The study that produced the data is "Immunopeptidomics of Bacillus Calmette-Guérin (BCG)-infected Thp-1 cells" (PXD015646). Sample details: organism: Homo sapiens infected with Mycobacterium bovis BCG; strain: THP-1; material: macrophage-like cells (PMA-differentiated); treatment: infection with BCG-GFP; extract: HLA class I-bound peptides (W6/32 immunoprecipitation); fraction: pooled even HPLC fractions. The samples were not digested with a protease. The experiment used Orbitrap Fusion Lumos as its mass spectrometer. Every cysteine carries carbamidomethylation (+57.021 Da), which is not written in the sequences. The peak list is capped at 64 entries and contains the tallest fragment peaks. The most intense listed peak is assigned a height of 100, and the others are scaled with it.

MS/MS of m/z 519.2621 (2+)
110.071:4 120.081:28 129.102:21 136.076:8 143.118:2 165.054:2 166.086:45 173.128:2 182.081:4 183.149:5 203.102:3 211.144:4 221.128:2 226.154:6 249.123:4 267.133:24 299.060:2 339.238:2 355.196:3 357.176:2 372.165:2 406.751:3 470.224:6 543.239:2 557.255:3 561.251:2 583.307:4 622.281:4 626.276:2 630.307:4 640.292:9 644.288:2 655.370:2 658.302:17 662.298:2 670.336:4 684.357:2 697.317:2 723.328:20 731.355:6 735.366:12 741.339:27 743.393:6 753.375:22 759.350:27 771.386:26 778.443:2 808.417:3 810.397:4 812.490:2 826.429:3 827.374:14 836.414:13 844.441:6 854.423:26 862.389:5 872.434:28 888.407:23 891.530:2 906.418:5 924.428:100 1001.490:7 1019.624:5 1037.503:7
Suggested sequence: IPKEDSTTF
Estimated confidence: 99%
PTMs: none
Theoretical neutral mass: 1036.5077 Da
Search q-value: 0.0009
Protein: LIM domain only protein 7 (LMO7, Q8WWI1)
Ions assigned:
924.43: y8
166.09: y1
120.08: imm(F)
872.43: b8
854.42: b8-H2O
771.39: b7
267.13: y2
753.38: b7-H2O
658.30: int. PKEDST
827.37: y7
226.15: int. PK
844.44: a8
470.22: int. PKED
743.39: a7
906.42: y8-H2O
183.15: a2
211.14: b2
670.34: b6
249.12: y2-H2O
583.31: b5
557.26: int. PKEDS
355.20: int. PKE
203.10: int. TT
339.24: b3